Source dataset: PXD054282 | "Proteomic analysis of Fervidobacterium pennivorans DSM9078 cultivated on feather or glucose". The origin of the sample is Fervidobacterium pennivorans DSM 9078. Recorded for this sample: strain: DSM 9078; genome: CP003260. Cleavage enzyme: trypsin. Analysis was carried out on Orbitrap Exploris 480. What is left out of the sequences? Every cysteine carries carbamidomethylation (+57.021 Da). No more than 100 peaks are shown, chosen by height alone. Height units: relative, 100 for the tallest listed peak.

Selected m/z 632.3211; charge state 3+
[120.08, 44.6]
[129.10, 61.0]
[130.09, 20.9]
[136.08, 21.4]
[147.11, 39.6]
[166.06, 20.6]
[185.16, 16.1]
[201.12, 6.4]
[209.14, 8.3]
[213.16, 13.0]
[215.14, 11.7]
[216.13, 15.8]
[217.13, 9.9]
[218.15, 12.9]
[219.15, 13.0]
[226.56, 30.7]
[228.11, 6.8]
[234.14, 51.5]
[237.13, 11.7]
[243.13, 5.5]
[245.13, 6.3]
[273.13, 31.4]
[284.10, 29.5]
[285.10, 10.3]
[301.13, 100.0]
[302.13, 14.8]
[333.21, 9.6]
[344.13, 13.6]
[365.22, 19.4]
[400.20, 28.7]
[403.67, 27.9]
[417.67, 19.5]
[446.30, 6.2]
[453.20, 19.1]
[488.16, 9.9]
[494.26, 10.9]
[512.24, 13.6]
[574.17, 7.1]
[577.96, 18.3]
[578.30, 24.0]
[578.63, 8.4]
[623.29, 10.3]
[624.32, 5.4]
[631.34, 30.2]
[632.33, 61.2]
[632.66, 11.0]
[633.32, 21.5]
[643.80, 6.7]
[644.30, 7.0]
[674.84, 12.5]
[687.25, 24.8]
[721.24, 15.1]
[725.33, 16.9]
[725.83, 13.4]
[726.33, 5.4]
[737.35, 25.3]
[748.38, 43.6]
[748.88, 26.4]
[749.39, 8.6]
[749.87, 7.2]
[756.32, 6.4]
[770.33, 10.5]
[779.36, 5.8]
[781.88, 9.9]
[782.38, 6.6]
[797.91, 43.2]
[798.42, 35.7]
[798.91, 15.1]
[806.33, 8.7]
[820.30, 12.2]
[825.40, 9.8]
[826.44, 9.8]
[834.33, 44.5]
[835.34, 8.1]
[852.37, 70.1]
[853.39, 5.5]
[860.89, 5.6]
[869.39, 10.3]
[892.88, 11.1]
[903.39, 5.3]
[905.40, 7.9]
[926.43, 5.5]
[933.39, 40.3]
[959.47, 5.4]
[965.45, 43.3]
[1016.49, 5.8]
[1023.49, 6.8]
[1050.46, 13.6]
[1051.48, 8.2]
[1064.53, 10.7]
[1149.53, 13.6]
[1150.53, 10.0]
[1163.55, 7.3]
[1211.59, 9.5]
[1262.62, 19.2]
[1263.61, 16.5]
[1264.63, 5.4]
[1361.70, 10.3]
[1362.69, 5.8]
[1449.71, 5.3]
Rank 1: YHVFTGGRDGVMELVSK
Est. probability: 99%
Elemental formula: C84H131N23O25S | Theoretical neutral mass: 1893.9407 Da | Mass error: +0.4 ppm | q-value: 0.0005 | Protein match: TIGR00725 family protein (Ferpe_1325, H9UD09) | Position in protein: 41-57 | Species: Fervidobacterium pennivorans | Precursor neutral mass: 1893.941 Da
Ion assignments: imm. F at 120.08 | y1-H2O+ at 129.10 | y1-NH3+ at 130.09 | imm. Y at 136.08 | y1+ at 147.11 | y4-NH3++ at 215.14 | y2-H2O+ at 216.13 | y2+ at 234.14 | a2+ at 273.13 | b2+ at 301.13 | b2+ 13C at 302.13 | y3+ at 333.21 | b3+ at 400.20 | y4+ at 446.30 | y16+++ at 577.96 | y16+++ 13C at 578.30 | y16+++ 13C2 at 578.63 | y12++ at 624.32 | y13++ at 674.84 | b13++ at 725.33 | b13++ 13C at 725.83 | b13++ 13C2 at 726.33 | y14++ at 748.38 | y14++ 13C at 748.88 | y14++ 13C2 at 749.39 | b14++ at 781.88 | b14++ 13C at 782.38 | y15++ at 797.91 | y15++ 13C at 798.42
Probable co-eluting peptide: ICM(+15.99)HEFVIDNEEFAK (3+), giving y2+ at 218.15 | y3+ at 365.22 | y4+ at 494.26 | b5+ at 687.25 | y6+ at 737.35 | b6+ at 834.33 | y7+ at 852.37 | b7+ at 933.39 | y8+ at 965.45 | y10+ at 1211.59